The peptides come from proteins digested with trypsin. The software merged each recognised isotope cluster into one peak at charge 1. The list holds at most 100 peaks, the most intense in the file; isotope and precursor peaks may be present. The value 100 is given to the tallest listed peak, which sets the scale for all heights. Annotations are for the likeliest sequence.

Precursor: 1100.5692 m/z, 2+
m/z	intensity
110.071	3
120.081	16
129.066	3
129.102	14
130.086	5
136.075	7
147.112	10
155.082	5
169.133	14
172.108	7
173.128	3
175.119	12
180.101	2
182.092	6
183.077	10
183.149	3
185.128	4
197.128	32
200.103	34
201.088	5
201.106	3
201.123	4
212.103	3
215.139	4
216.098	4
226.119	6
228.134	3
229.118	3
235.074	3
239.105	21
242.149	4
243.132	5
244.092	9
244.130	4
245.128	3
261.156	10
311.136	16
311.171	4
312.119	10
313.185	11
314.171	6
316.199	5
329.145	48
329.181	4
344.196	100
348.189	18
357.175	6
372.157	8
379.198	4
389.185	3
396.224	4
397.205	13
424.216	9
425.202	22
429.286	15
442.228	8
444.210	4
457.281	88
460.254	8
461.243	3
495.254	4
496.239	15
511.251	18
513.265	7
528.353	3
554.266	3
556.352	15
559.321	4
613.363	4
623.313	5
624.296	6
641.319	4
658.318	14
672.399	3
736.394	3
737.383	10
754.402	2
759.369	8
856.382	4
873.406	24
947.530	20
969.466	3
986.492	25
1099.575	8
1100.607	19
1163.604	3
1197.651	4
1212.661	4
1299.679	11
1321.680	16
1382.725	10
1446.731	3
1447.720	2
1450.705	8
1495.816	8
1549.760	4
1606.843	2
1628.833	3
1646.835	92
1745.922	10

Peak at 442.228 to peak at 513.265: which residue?
The separation is 71.037, consistent with alanine (A) at residue mass 71.037.

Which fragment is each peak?
y1 +K (147.112); y2 +N (261.156); y3 +S (348.189); y4 +Y (511.251); y5 +F (658.318); y6 +T (759.369); y7 +N (873.406); y8 +I (986.492); y10 +LI (1212.661); y11 +S (1299.679); y12 +M[Oxidation] (1446.731); b2 +QA (200.103); b3 +E (329.145); b4 +I (442.228); b5 +A (513.265); b6 +Q (641.319); b7 +L (754.402); y1-H2O (129.102); y1-NH3 (130.086); y2-NH3 (244.130); y7-NH3 (856.382); y8-NH3 (969.466); y12-CH4SO (1382.725); y13-CH4SO (1495.816); b2-H2O (182.092); b2-NH3 (183.077); b3-H2O (311.136); b3-NH3 (312.119); b4-H2O (424.216); b4-NH3 (425.202); b5-H2O (495.254); b5-NH3 (496.239); b6-H2O (623.313); b6-NH3 (624.296); b7-H2O (736.394); b7-NH3 (737.383); a2 (172.108); int INT-H2O (311.171); int IAQ (313.185); int AEI (314.171); int INT (329.181); int QLM[Oxidation] (389.185); int LM[Oxidation]SL (461.243); imm(F) (120.081); imm(Y) (136.075); b2 isotope (201.106)

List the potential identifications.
{"QAEIAQLM[Oxidation]SLIINTFYSNK": "very strong, 99%"}

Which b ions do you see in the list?
b2, b3, b4, b5, b6 and b7.

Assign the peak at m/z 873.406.
m/z 873.406: y7, the last 7 residues (NTFYSNK), charge 1+.

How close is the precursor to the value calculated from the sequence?
The calculated m/z comes out at 1100.5696, for an error of -0.3 ppm.

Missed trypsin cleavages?
None.